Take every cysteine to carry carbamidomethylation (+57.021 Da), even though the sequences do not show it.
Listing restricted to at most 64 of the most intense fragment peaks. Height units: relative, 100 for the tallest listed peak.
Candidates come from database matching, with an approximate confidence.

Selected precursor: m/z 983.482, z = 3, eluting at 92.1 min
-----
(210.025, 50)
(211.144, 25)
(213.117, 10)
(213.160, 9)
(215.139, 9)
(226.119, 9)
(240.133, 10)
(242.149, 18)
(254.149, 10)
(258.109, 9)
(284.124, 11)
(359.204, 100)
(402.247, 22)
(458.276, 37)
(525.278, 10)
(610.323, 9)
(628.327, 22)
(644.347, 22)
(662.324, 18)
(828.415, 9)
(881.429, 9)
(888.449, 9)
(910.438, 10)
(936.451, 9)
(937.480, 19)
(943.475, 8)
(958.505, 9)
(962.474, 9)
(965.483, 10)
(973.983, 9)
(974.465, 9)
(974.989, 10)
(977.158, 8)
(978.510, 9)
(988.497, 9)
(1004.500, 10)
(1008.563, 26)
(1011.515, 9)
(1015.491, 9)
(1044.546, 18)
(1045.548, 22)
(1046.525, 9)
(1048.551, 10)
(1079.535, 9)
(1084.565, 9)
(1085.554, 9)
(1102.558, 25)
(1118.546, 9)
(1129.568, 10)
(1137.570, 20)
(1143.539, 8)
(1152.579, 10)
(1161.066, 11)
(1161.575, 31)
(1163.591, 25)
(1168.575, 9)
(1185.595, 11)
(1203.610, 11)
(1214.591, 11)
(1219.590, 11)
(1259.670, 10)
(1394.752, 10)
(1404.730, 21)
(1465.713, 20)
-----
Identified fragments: y3+ +PSR = 359.204, y4+ +V = 458.276, y5+ +W = 644.347, y8+ +SNL = 958.505, y9+ +S = 1045.548, y10+ +G = 1102.558, y11+ +T = 1203.610, y13+ +FD = 1465.713, y21++ = 1161.066, b7+ = 628.327, y10-H2O+ = 1084.565, y10-NH3+ = 1085.554, y11-H2O+ = 1185.595, b7-H2O+ = 610.323
Rank 1: GEIGLGTPPQN(+0.98)FTVAFDTGSSNLWVPSR
P(correct): 0.55
Alternative assignments: GEIGLGTPPQ(+0.98)NFTVAFDTGSSNLWVPSR, 0.30
Same sequence; the site is what is uncertain.
Protein: Napsin-A (NAPSA, O96009); Precursor neutral mass: 2947.424 Da

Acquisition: Sample: Homo sapiens. Conditions of this sample: material: lung tissue; clinical group: lung adenocarcinoma tumor; method: nanoLC-MS/MS, Q Exactive Plus, data-dependent, label-free. MS/MS fragmentation: HCD.